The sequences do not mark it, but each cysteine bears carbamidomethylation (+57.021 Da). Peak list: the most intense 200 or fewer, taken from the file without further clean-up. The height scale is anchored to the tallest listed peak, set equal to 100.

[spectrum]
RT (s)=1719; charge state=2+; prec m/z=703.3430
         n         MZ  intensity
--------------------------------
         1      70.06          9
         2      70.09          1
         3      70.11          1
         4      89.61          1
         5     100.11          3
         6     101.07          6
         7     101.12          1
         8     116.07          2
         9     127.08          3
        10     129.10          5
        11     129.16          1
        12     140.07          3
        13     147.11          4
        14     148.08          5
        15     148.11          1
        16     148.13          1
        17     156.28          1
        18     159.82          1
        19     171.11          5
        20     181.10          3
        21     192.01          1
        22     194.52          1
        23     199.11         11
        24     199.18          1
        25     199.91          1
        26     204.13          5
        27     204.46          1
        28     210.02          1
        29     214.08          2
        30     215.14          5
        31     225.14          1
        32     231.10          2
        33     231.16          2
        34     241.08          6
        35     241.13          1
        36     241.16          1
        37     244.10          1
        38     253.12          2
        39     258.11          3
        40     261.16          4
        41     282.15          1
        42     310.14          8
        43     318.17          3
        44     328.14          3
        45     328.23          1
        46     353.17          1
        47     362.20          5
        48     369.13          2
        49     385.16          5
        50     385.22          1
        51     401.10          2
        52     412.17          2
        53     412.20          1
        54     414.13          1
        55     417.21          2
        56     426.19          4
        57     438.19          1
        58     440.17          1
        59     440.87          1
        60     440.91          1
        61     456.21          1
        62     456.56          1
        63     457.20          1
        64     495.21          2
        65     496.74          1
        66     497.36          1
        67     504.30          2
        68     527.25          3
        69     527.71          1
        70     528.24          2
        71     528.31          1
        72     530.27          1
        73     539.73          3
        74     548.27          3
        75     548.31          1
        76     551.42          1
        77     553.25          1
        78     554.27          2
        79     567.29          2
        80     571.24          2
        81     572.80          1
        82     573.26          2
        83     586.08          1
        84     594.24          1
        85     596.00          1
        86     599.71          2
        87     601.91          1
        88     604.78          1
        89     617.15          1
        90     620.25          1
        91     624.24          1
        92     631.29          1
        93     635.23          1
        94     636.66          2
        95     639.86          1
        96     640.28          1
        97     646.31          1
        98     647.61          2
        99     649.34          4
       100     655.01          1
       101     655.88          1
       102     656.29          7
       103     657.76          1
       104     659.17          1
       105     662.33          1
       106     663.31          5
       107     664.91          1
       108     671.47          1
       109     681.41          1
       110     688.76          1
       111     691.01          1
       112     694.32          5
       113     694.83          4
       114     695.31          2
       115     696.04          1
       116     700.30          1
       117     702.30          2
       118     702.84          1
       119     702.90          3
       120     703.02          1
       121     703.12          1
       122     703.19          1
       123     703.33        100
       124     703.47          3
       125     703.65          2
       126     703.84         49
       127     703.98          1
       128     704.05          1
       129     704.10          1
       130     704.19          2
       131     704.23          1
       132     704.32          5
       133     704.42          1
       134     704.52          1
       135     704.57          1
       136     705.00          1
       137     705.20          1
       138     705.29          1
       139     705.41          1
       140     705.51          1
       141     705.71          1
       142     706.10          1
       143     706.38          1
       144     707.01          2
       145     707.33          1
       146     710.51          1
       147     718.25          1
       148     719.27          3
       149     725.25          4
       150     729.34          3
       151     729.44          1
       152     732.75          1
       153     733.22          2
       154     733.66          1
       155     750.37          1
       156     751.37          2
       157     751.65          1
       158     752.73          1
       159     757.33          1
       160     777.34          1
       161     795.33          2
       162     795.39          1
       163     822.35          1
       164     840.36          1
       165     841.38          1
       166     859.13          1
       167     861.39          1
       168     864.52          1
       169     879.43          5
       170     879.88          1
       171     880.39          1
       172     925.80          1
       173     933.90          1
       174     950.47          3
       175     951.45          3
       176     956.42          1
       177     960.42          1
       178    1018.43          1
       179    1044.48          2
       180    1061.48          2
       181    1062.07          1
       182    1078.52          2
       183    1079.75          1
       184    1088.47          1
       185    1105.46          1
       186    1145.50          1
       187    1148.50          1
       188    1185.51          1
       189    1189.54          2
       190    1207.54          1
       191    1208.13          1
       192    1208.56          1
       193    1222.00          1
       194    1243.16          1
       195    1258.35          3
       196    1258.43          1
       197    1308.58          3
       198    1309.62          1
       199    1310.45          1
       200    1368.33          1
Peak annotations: precursor++ = 703.33; precursor++ iso1 = 703.84; b2 = 199.11; P immonium = 70.06; b3-H2O = 310.14; b6 = 656.29; y8 = 879.43; y4 = 362.20; y2 = 204.13; precursor-H2O++ = 694.32; a2 = 171.11; y6 = 649.34; precursor-H2O++ iso1 = 694.83; y3 = 261.16; y1 = 147.11; b5 = 527.25; b2-H2O = 181.10; b3 = 328.14; y9 = 950.47; y5 = 548.27; EQ internal = 258.11; a7 = 729.34; y12 = 1308.58; y10 = 1078.52; b9 = 1044.48; TE internal = 231.10; y10-NH3 = 1061.48; y11-H2O = 1189.54; b4-H2O = 438.19; y5-H2O = 530.27; b11-NH3 = 1185.51; y11 = 1207.54; b4 = 456.21; b8-H2O = 840.36; y12-NH3++ = 646.31; b10 = 1145.50; b7 = 757.33; y1 iso1 = 148.11; y7 = 750.37
Potential peptides: {"PTEQAETTWTGGK": "90%"}
Formula: C60H92N16O23
Monoisotopic mass: 1404.6521 Da
Matched intensity: 57%
Cleavages seen: 12 of 12
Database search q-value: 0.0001
Neutral mass: 1404.671 Da

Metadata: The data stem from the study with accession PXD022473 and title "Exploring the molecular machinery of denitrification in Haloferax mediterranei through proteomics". Source species: Haloferax mediterranei ATCC 33500. The sample: strain: R-4 (ATCC 33500); material: membrane fraction (detergent micelles); genotype: wild type; treatment: anaerobic with 50 mM nitrate (denitrifying); time: 6 days anaerobic incubation; medium: 20% salt water with 0.5% yeast extract; extract: Triton X-100 solubilised membrane proteins; method: reversed-phase peptide LC, positive ESI QTOF, Auto MS/MS. Digestion protease: trypsin. The data were collected using CID fragmentation.